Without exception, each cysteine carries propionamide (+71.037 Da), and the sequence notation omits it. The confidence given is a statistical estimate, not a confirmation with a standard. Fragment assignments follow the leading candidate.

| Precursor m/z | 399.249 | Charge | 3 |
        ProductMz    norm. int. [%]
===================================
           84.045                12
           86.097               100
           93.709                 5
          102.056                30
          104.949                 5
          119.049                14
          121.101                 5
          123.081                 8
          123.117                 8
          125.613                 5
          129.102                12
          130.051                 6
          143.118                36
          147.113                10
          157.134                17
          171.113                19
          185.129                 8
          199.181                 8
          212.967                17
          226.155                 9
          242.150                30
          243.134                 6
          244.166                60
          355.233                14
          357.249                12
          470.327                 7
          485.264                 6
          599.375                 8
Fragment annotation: immonium L/I (86.097), y2 (244.166), a2 (143.118), b3 (242.150), immonium E (102.056), b2 (171.113), int. LA-CO (157.134), b4 (355.233), y3 (357.249), y1-H2O (129.102), immonium E-H2O (84.045), y1 (147.113), y2-H2O (226.155), y5 (599.375), int. LA (185.129), y4 (470.327), int. LE (243.134)
Candidates:
  GLALLEELLPK (confidence 99%)
Explained intensity: 82%
Cleavages seen: 8 of 10
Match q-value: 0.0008
Protein match: Mitochondrial fission 1 protein (FIS1, Q3T0I5)
Protein positions: 54-64
Organism: Bos taurus
Stretches of unproven order: G1-L2, L5-E6

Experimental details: The material is from Bos taurus. The sample: strain: German Holstein; material: kidney cortex and medulla; medium: total mixed ration, 15% crude protein. Digestion: trypsin. Measured on Q Exactive HF.